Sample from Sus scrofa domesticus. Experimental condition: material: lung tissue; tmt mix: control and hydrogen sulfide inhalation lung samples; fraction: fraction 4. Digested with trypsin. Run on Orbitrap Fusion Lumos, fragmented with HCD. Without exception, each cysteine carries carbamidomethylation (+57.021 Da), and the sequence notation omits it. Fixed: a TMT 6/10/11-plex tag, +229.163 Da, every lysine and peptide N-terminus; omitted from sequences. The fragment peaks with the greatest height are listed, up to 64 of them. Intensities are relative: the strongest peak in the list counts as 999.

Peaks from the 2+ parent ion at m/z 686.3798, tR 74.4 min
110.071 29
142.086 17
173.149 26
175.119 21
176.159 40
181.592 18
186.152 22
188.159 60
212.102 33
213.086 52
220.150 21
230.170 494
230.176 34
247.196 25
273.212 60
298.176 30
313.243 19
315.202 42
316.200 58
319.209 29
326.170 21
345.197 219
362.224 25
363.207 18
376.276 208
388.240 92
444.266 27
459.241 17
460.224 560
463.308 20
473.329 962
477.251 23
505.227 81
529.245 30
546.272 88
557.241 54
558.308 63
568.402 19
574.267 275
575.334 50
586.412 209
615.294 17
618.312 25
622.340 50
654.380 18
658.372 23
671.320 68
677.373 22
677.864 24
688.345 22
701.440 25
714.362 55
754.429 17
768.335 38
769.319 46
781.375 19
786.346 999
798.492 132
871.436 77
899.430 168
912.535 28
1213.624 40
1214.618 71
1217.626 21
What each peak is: 376.276 = y1 +K | 473.329 = y2 +P | 586.412 = y3 +I | 701.440 = y4 +D | 798.492 = y5 +P | 912.535 = y6 +N | 345.197 = b1 +N[Deamidated] | 460.224 = b2 +D | 574.267 = b3 +N | 671.320 = b4 +P | 786.346 = b5 +D | 899.430 = b6 +I | 568.402 = y3-18 | 557.241 = b3-17 | 768.335 = b5-18 | 769.319 = b5-17 | 546.272 = a3 | 871.436 = a6 | 677.373 = p-18^2 | 677.864 = p-17^2 | 212.102 = int(NP) | 213.086 = int(PD) | 326.170 = int(PDI) | 230.170 = tag ion
Candidates, best first:
* N[Deamidated]DNPDIPK (confident, 99%)
PTMs: deamidation on N1; Chemical formula: C54[13C]8H100N12[15N]2O20; Precursor error: +0.2 ppm; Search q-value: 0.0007; Residues the ladder does not order: none